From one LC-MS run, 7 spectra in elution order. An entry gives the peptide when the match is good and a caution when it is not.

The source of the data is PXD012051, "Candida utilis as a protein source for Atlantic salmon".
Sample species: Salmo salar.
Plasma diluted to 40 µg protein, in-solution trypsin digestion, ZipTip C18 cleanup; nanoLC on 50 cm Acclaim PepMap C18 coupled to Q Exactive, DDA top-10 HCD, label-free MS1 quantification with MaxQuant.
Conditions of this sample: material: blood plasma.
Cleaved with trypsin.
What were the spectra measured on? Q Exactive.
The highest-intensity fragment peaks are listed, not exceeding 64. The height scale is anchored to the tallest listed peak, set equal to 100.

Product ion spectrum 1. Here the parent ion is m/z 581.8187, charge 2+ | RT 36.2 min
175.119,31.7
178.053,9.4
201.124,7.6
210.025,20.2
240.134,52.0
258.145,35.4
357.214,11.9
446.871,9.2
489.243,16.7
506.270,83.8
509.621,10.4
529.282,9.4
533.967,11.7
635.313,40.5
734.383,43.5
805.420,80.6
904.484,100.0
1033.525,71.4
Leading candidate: KEVAVEPSFR at M+1, probability 0.99
Elemental formula: C52H84N14O16 | Cleavages seen: 7 of 9 | Protein match: Heparin cofactor 2 (LOC106580206, A0A1S3NM66) | Taxon: Salmo salar
Annotated peaks: y1 175.12, y4 506.27, y5 635.31, y6 734.38, y7 805.42, y8 904.48, y9 1033.53, b2 258.15, b3 357.21, y4-NH3 489.24, b2-H2O 240.13

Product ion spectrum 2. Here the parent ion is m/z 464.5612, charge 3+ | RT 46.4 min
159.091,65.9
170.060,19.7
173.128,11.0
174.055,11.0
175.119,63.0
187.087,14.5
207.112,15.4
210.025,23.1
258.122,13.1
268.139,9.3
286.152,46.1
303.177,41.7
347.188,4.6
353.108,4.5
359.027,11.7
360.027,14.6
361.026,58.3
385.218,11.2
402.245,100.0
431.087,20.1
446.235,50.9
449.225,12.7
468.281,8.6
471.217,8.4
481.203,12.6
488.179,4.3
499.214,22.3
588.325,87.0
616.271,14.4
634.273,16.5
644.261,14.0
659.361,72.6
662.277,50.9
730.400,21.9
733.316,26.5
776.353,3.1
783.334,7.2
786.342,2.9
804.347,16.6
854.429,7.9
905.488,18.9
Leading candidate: KED[-18.0106]GSYAAWVQR, probability 0.60; alternatively KE[-18.0106]DGSYAAWVQR, probability 0.15; alternatively KEDGS[-18.0106]YAAWVQR, probability 0.15
Too few site-determining ions to place the modification firmly.
Annotated peaks for the first candidate: y1 175.12, y2 303.18, y3 402.25, y4 588.33, y5 659.36, y6 730.40, b5 499.21, b6 662.28, b7 733.32, b8 804.35, y2-NH3 286.15, y3-NH3 385.22, b5-H2O 481.20, b6-H2O 644.26, b8-H2O 786.34, a5 471.22, a8 776.35, internal AW 258.12, immonium W 159.09

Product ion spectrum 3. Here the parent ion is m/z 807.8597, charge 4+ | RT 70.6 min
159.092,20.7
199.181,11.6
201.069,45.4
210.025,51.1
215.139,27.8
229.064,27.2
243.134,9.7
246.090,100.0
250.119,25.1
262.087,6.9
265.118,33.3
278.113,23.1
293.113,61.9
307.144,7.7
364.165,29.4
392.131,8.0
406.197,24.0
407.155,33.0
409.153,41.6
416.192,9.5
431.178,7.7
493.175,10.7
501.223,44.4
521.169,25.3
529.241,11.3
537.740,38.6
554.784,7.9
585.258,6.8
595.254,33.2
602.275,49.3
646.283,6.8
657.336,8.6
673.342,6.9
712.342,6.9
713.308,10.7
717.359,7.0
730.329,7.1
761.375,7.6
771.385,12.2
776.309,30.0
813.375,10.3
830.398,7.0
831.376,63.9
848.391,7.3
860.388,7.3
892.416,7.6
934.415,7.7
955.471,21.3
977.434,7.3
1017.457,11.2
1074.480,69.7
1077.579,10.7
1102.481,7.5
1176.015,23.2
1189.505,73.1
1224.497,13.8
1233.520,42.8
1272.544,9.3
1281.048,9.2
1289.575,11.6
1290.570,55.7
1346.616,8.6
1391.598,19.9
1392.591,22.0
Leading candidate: MNYELLDSNARPTATC[+57.0215]TTN[+0.9840]GWTQTHGC[+57.0215]K, probability 0.99
Elemental formula: C133H206N40O48S3 | Mass error: +0.8 ppm | Cleavages seen: 14 of 27 | Protein match: Complement factor H (LOC106595673, A0ABM3CBC1) | Taxon: Salmo salar
Annotated peaks: y2 307.14, y3 364.17, y4 501.22, y5 602.28, y6 730.33, y7 831.38, y7 2+ 416.19, y8 1017.46, y9 1074.48, y9 2+ 537.74, y10 1189.51, y10 2+ 595.25, y12 1391.60, y13 2+ 776.31, y23 2+ 1289.58, b2 246.09, b3 409.15, y6-NH3 713.31, y7-H2O 813.38, y11-H2O 1272.54, y23-NH3 2+ 1281.05, b2-NH3 229.06, b3-NH3 392.13, b4-NH3 521.17, b15-H2O 2+ 830.40, internal EL-CO 215.14, internal EL 243.13, internal NY-CO 250.12, internal TC[+57.0215] 262.09, internal YE-CO 265.12, internal NY 278.11, internal YE 293.11, internal YEL 406.20, internal NYE 407.16, immonium W 159.09, y12 13C 1392.59

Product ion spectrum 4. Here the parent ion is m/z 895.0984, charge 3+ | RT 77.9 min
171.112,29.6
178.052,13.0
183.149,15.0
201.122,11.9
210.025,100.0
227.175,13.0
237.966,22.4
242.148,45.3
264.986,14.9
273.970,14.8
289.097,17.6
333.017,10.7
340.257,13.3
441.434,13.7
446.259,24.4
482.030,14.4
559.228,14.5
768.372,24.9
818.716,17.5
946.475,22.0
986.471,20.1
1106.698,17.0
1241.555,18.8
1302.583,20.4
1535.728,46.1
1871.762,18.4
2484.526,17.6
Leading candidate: VAAVSSEDAGVYVC[+57.0215]QAQNTEGVAEVK at M+2, probability 0.60
Annotated peaks: y4 446.26, y9 946.48, b2 171.11, b3 242.15, b11 986.47

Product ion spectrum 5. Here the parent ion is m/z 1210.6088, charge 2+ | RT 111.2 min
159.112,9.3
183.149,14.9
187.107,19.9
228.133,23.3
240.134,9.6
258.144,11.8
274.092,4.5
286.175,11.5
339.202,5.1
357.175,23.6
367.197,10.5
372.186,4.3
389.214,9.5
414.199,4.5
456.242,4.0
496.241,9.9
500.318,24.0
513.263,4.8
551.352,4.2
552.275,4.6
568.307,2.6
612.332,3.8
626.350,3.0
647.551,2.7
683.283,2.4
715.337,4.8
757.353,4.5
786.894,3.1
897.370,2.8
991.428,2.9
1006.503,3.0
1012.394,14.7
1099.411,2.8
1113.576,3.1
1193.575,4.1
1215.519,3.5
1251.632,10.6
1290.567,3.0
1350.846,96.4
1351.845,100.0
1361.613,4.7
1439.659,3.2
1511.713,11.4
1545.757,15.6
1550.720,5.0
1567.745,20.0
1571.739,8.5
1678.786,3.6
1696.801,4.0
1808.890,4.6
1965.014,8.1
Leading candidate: VQEVGVLQPAAISVYEYYNQK with a sodium ion in place of a proton (+21.982 Da); the site is not settled, probability 0.90
Annotated peaks: y3 389.21, y4 552.28, y5 715.34, y9 1215.52, y13 1567.75, y15 1808.89, b2 228.13, b3 357.18, b4 456.24, b5 513.26, b6 612.33, y2-NH3 258.14, y3-NH3 372.19, y7-NH3 1012.39, y13-NH3 1550.72, b5-NH3 496.24, internal PAA 240.13, internal LQP 339.20, internal QEVG 414.20

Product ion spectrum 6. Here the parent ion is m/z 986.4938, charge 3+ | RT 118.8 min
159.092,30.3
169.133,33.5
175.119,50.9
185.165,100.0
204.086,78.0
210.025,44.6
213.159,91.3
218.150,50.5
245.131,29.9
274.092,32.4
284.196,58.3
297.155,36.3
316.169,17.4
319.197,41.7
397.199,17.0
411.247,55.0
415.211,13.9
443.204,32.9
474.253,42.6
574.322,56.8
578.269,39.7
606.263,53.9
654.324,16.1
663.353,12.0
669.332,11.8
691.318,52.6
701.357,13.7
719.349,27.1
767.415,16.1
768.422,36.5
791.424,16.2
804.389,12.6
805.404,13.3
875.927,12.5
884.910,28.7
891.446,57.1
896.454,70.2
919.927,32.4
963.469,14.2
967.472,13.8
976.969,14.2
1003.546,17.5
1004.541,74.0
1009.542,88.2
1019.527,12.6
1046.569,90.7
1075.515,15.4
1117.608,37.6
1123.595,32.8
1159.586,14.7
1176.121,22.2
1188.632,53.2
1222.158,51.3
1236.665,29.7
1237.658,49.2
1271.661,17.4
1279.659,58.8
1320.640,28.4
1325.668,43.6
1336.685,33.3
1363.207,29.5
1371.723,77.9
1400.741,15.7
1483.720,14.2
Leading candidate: FGTHYLSEGTLGGYFHALLSIDQETAK at M+2, probability 0.99
Elemental formula: C135H199N33O42 | Cleavages seen: 13 of 26 | Protein match: Complement component C7 (CO7, B5X0R1) | Taxon: Salmo salar
Annotated peaks: y2 218.15, y3 319.20, y6 691.32, y8 891.45, y9 1004.54, y10 1117.61, y11 1188.63, y12 2+ 663.35, y24 2+ 1325.67, b4 443.20, b5 606.26, b6 719.35, b13 1320.64, b17 2+ 919.93, b18-H2O 2+ 967.47, a4 415.21, a5 578.27

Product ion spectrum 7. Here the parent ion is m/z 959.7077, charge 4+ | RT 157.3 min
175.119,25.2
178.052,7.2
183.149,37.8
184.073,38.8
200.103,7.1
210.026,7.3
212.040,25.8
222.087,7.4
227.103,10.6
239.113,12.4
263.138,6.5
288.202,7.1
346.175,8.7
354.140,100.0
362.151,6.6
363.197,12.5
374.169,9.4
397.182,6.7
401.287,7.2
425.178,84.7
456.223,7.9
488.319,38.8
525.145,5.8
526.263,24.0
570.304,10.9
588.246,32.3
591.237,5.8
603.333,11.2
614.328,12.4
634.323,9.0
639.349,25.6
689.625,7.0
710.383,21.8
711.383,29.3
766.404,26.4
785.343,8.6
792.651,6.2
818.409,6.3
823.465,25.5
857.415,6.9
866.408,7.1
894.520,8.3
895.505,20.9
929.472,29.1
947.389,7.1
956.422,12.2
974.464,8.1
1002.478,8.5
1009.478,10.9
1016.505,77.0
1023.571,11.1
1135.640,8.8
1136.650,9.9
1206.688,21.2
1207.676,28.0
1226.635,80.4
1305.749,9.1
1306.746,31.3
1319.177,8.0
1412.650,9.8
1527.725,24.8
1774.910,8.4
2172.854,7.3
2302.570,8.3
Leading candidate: YVYTATSGMPDFPEFMTVGLVN[+0.9840]GEPISYYDSIIR at M+2, probability 0.90
Elemental formula: C176H257N37O55S2 | Cleavages seen: 10 of 33 | Protein match: MHC class I antigen (Sasa-ULA, A7KIK0) | Taxon: Salmo salar
Annotated peaks: y1 175.12, y2 288.20, y3 401.29, y4 488.32, y6 766.40, y7 929.47, y8 1016.51, y10 1226.64, y13 1527.73, b2 263.14, b9-H2O 956.42, internal FPE 374.17